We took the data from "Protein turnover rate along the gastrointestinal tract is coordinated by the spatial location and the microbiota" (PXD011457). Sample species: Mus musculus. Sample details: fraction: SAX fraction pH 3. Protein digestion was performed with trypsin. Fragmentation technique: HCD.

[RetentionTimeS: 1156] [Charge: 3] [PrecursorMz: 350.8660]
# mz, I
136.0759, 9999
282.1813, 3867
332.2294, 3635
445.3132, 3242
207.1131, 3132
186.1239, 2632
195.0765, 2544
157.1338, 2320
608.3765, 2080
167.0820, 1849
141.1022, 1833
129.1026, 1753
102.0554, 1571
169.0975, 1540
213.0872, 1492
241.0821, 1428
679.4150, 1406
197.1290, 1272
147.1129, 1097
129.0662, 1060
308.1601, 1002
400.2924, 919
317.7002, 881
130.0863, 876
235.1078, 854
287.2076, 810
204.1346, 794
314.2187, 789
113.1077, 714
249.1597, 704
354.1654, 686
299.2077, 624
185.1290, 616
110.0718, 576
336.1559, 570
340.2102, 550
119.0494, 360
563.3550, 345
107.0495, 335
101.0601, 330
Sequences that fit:
#1 EELAYLK(+57.02)K, probability 75%
Peak labels: a1 102.0554; y1-H2O 129.1026; y1-NH3 130.0863; imm(Y) 136.0759; y1 147.1129; int. LA-CO 157.1338; int. LA 185.1290; int. AY-CO 207.1131; int. AY 235.1078; b2-H2O 241.0821; int. LK(+57.02) 299.2077; y2-H2O 314.2187; y2 332.2294; y5^2 340.2102; b3-H2O 354.1654; y3 445.3132; y4 608.3765; y5 679.4150